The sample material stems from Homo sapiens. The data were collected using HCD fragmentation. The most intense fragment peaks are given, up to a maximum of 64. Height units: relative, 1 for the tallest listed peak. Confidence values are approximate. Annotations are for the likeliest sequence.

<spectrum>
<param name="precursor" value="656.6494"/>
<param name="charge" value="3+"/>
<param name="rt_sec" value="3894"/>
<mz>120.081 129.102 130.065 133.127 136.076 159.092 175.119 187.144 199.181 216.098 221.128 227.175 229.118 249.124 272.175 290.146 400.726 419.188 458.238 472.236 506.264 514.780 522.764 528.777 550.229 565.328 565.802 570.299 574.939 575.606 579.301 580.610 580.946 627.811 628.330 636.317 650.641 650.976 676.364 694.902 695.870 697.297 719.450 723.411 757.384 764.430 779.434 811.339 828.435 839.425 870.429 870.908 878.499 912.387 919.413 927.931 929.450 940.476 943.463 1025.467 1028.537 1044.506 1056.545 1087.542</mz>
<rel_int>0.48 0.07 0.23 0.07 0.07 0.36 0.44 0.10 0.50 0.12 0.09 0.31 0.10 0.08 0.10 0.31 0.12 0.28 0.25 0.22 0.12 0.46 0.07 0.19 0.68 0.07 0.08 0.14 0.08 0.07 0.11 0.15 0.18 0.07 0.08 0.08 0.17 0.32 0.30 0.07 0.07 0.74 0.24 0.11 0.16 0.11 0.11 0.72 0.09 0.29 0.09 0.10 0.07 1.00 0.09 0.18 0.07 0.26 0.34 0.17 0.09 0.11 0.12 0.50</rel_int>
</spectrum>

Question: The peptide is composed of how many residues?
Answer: Number of residues: 15.

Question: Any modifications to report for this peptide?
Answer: No, there is none to report.

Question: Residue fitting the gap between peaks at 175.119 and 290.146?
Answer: The observed gap, 115.027, agrees with the residue mass of aspartate (D), 115.027.

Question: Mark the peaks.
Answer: 120.081 is immonium F | 159.092 is immonium W | 175.119 is y(1) | 216.098 is int TN | 229.118 is b(2) | 290.146 is y(2) | 419.188 is y(3) | 472.236 is b(7)^2 | 528.777 is b(8)^2 | 550.229 is y(4) | 570.299 is b(9)-H2O^2 | 579.301 is b(9)^2 | 580.610 is y(13)^3 | 580.946 is y(13)^3+i | 627.811 is b(10)-NH3^2 | 636.317 is b(10)^2 | 650.641 is precursor-H2O^3 | 650.976 is precursor-NH3^3 | 697.297 is y(5) | 757.384 is b(6) | 811.339 is y(6) | 912.387 is y(7) | 919.413 is y(14)-NH3^2 | 927.931 is y(14)^2 | 943.463 is b(7) | 1025.467 is y(8) | 1056.545 is b(8)

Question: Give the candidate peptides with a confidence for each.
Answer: IDDRKEWLTNFMEDR
ID confidence: 0.99
Competing matches: nothing close